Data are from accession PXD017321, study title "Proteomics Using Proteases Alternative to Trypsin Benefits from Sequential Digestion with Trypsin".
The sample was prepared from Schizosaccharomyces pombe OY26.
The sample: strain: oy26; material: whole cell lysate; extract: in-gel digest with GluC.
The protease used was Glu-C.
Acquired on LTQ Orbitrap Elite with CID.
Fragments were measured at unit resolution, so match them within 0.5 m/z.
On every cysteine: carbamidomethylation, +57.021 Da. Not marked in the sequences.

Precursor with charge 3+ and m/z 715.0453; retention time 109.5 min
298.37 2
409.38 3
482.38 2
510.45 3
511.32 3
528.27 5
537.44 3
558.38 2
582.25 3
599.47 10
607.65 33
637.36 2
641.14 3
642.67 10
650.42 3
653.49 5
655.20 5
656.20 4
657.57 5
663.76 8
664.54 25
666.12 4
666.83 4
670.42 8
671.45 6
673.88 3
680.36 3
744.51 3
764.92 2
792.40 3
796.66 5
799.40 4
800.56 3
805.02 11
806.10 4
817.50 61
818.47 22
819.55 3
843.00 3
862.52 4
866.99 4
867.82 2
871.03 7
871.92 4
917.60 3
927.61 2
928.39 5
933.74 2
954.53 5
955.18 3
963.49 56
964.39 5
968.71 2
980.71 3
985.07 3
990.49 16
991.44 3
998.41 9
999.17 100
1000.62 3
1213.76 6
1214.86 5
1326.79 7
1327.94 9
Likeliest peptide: ALLLVFANKQDLPNAMNAAE (near certain, 99%)
Modifications: none
Protein match: ADP-ribosylation factor 1 (arf1, P36579)
Residues: 119-138
Precursor neutral mass: 2142.114 Da
Peptide ends: one end was not made by the enzyme
Peaks accounted for: 866.99 y_16^2; 298.37 b_3; 510.45 b_5; 657.57 b_6; 1213.76 b_11; 607.65 b_11^2; 1326.79 b_12; 663.76 b_12^2; 805.02 b_15^2; 927.61 b_17^2; 963.49 b_18^2; 998.41 b_19^2; 799.40 y_8-H2O; 642.67 y_12-H2O^2; 990.49 b_19-NH3^2; 817.50 y_8 or y_15^2; 800.56 y_8-H2O+i; 1214.86 b_11+i